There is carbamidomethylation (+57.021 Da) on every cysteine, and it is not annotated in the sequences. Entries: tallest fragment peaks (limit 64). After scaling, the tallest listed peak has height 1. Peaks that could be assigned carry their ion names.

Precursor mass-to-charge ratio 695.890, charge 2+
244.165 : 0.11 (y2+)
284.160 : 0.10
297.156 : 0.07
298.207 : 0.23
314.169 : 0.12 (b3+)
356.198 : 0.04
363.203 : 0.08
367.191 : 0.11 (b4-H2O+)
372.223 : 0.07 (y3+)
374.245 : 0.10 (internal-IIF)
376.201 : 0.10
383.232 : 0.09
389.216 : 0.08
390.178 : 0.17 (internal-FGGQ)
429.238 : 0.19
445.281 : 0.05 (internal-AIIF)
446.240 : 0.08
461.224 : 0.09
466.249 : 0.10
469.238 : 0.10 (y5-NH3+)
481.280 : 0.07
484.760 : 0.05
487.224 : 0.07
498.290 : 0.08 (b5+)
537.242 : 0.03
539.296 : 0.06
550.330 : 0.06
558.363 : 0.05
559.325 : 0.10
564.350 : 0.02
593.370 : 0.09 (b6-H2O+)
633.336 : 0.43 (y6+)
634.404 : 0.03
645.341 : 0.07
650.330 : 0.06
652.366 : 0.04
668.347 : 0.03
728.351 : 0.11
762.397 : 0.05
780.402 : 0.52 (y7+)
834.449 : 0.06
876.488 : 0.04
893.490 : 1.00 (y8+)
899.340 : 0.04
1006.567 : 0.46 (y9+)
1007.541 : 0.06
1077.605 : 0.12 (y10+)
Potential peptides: {"EALAIIFFGGQPK": "very high, 99%"}
Modified residues: none; Formula: C67H103N15O17; Explained intensity: 60%; Bond coverage: 7 of 12

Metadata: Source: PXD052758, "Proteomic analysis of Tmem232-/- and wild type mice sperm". This sample is of Mus musculus origin. Proteins were subjected to digestion with trypsin. Instrument for these spectra: timsTOF Pro. Multiply charged fragments may be listed at their singly charged m/z, since the data were charge-deconvoluted.